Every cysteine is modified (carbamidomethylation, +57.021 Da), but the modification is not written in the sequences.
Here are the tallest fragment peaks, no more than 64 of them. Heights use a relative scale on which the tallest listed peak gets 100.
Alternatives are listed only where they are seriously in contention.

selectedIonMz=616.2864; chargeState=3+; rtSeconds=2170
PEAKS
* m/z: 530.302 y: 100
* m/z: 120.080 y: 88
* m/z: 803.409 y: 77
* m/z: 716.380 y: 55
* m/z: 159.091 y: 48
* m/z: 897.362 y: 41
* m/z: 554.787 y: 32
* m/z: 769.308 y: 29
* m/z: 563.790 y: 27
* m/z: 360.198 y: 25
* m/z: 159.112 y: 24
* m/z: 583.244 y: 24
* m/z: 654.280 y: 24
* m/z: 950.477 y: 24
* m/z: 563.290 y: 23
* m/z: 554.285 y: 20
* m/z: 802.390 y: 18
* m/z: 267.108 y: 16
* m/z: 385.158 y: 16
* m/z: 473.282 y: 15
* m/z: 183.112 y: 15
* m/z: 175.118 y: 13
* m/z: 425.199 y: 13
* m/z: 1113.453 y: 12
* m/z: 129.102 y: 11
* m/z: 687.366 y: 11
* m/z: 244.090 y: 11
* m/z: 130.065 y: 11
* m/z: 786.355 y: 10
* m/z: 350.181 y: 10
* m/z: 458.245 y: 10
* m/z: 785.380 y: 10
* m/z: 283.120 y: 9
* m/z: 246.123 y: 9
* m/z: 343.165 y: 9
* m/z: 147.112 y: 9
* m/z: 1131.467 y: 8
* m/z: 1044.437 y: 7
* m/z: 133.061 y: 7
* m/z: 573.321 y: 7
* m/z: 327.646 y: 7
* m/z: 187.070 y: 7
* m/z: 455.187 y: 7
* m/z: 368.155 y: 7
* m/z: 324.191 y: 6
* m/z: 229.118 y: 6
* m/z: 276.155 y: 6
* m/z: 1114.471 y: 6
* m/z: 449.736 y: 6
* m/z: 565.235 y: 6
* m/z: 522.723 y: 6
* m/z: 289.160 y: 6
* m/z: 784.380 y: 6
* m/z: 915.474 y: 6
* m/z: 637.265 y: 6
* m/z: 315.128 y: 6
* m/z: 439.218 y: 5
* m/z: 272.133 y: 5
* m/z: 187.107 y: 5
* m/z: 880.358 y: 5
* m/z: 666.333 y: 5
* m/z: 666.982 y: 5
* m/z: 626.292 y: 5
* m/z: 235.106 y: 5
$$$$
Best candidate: HETSQADQFSWGIANR [0.99]
PTMs: none
Calculated monoisotopic mass: 1845.8394 Da
Mass error: -1.1 ppm
Share of listed intensity explained: 67%
Bond coverage: 14 of 15
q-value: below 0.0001
Protein match: glutamine synthetase (gln-6, O02225)
Taxon: Caenorhabditis elegans
Residues whose order the peaks leave open: H1-E2
Fragment ions:
* 175.118 = y1
* 289.160 = y2
* 360.198 = y3
* 473.282 = y4
* 530.302 = y5
* 716.380 = y6
* 803.409 = y7
* 950.477 = y8
* 267.108 = b2
* 368.155 = b3
* 455.187 = b4
* 583.244 = b5
* 654.280 = b6
* 327.646 = b6++
* 769.308 = b7
* 385.158 = b7++
* 897.362 = b8
* 1044.437 = b9
* 522.723 = b9++
* 1131.467 = b10
* 272.133 = y2-NH3
* 350.181 = y6-NH3++
* 565.235 = b5-H2O
* 283.120 = b5-H2O++
* 1113.453 = b10-H2O
* 187.070 = internal-AD
* 235.106 = internal-FS
* 244.090 = internal-DQ
* 315.128 = internal-QAD
* 120.080 = imm. F
* 159.091 = imm. W

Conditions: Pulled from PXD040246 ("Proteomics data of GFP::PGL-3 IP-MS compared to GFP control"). The analysed material came from Caenorhabditis elegans. The sample: material: embryos; treatment: heat stress (26 °C); extract: GFP-Trap immunoprecipitation. The proteins had been digested by trypsin. Spectra were acquired by HCD fragmentation; the instrument was Orbitrap Exploris 480.